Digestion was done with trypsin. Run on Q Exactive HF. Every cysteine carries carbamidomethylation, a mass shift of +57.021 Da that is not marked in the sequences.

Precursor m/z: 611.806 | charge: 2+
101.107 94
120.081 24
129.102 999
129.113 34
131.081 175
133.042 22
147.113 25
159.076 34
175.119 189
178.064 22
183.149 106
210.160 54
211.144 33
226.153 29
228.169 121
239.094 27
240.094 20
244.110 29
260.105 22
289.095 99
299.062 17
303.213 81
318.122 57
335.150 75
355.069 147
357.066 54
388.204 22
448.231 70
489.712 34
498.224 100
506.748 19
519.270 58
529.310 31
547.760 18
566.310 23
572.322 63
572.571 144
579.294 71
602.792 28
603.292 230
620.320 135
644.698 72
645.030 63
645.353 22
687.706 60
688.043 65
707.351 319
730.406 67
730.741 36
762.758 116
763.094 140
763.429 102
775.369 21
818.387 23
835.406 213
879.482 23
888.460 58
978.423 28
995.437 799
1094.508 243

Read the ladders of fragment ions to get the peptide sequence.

The precursor sits at m/z 611.806 with charge 2+, so the neutral mass is 1221.597 Da.

Series: y; read from: C-terminus; start: water plus a proton (19.018):
y1 175.119: +156.101 = R
y2 335.150: +160.031 = C(+57.02)
y3 448.231: +113.081 = L/I
y4 519.270: +71.039 = A
y5 620.320: +101.050 = T
y6 707.351: +87.031 = S
y7 835.406: +128.055 = Q
y8 995.437: +160.031 = C(+57.02)
y9 1094.508: +99.071 = V
Step from the final y ion to the whole peptide (MH+): 128.10 = K

b series, N-terminal residue first, counted from a proton (1.007):
b2 228.169: +227.162 = a gap consistent with K + V
b3 388.204: +160.035 = C(+57.02)
b5 603.292: +215.088 = a gap consistent with N + T, or Q + S
b7 775.369: +172.077 = a gap consistent with A + T
b8 888.460: +113.091 = L/I
Subtract the last b ion from the whole peptide (MH+, less water): 316.13 = a gap consistent with C(+57.02) + R

The match is the peptide KVCQSTAICR. Its calculated mass is 1221.596 Da. Telling L from I takes more than these masses.

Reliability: 99%
Peak annotations: 101.107 = a1+; 129.113 = Imm-R; 133.042 = Imm-C(cam); 175.119 = y1+; 210.160 = b2-H2O+; 211.144 = b2-NH3+; 228.169 = b2+; 260.105 = internal VC; 289.095 = internal CQ; 318.122 = y2-NH3+; 335.150 = y2+; 388.204 = b3+; 448.231 = y3+; 489.712 = y8-NH3++; 498.224 = y8++; 519.270 = y4+; 547.760 = y9++; 602.792 = precursor-H2O++; 603.292 = b5+; 620.320 = y5+; 707.351 = y6+; 775.369 = b7+; 818.387 = y7-NH3+; 835.406 = y7+; 888.460 = b8+; 978.423 = y8-NH3+; 995.437 = y8+; 1094.508 = y9+